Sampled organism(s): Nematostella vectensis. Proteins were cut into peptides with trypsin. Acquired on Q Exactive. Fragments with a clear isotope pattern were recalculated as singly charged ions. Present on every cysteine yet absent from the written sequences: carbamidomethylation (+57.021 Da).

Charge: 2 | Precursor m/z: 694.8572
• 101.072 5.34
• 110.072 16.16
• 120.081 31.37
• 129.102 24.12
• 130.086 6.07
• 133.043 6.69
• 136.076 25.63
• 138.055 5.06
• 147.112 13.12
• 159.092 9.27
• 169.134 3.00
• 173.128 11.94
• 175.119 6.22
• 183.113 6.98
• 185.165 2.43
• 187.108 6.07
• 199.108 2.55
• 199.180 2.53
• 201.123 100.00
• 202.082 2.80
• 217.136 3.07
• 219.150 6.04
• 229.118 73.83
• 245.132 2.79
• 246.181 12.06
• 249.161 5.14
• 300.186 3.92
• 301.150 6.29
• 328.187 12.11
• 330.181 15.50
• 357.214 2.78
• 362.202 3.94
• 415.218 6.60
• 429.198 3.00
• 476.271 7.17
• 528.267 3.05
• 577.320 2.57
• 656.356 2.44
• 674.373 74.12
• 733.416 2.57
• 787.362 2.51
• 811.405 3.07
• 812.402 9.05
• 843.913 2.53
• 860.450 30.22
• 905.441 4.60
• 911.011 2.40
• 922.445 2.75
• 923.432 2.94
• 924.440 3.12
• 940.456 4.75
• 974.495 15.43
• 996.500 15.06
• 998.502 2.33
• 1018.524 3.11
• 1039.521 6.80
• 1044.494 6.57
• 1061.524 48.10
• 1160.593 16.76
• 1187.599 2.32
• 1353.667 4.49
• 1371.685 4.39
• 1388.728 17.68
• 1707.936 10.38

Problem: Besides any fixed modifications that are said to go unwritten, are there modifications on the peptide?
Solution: The answer is no.

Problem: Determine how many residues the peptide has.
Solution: The peptide has 12 residues.

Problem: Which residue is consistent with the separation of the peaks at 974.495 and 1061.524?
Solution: They sit 87.029 apart, and that matches serine (S) (residue mass 87.032).

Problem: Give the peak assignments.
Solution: {"147.112": "y1", "246.181": "y2", "476.271": "y4", "577.320": "y5", "674.373": "y6", "860.450": "y7", "974.495": "y8", "1061.524": "y9", "1160.593": "y10", "229.118": "b2", "328.187": "b3", "415.218": "b4", "129.102": "y1-H2O", "130.086": "y1-NH3", "357.214": "y3-H2O", "656.356": "y6-H2O", "1044.494": "y9-NH3", "201.123": "a2", "187.108": "int(VS)", "199.108": "int(PT)", "202.082": "int(SN)", "301.150": "int(VSN)", "429.198": "int(PTTE)", "528.267": "int(PTTEV)", "159.092": "immonium W"}

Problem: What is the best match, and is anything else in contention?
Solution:
#1 DIVSNWPTTEVK: almost certain, 99%

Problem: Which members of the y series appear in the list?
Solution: y1, y2, y4, y5, y6, y7, y8, y9 and y10.

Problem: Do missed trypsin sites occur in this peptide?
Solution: No site was missed.